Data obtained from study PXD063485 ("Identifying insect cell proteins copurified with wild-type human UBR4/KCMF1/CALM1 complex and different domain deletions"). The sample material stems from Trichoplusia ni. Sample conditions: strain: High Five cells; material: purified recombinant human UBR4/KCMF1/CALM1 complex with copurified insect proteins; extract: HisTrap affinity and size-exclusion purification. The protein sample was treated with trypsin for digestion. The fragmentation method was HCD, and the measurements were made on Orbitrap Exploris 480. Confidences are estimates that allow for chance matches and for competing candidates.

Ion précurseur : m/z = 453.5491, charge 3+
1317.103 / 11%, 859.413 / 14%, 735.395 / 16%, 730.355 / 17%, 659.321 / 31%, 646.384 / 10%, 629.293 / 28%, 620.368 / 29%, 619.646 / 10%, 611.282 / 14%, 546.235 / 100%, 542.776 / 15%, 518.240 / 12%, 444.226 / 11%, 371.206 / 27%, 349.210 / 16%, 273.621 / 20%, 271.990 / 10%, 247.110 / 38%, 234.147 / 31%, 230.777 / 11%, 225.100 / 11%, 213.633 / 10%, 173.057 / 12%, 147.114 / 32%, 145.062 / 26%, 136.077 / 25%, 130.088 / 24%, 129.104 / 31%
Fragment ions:
546.235	b4
247.110	a2
147.114	y1
234.147	y2
659.321	b5
129.104	y1-H2O
629.293	y5
371.206	y3
136.077	Y immonium
130.088	y1-NH3
273.621	b4++
730.355	b6
542.776	y9++
611.282	y5-H2O
518.240	a4
225.100	int(HS)
Peptide candidates:
- [-18.0106]-EYDRLAEEHSK (prob. 75%)
- anything else (prob. 25%)